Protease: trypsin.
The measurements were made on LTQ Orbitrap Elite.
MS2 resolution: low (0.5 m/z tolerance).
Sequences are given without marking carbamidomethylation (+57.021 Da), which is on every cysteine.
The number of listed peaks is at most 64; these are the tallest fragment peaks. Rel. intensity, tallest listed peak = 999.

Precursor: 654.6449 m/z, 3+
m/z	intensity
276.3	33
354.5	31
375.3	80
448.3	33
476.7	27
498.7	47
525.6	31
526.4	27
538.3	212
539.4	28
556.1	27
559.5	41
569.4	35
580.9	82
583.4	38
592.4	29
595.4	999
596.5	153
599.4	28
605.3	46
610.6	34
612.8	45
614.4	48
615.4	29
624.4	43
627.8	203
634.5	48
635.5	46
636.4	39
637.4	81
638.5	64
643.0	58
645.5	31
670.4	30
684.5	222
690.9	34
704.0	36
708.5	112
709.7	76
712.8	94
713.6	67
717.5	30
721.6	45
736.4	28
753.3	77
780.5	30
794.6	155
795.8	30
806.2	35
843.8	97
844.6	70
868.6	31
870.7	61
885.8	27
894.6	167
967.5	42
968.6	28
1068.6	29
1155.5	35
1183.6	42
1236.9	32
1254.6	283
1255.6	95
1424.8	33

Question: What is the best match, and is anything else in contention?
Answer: GFFNDATDVTDALGYVTR
Confidence: 99%

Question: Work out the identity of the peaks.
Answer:
- y2, 276.3
- y3, 375.3
- y4, 538.3
- y4 isotope, 539.4
- b11 2+, 592.4
- y5, 595.4
- y5 isotope, 596.5
- y11 2+, 605.3
- a6, 624.4
- b12 2+, 627.8
- b13 2+, 684.5
- y6, 708.5
- b14 2+, 712.8
- b7-NH3, 736.4
- b15 2+, 794.6
- y15 2+, 806.2
- b16 2+, 843.8
- y8 or b17 2+, 894.6
- b9, 967.5
- b9 isotope, 968.6
- b10, 1068.6
- b11, 1183.6
- b12, 1254.6
- b12 isotope, 1255.6
- b14, 1424.8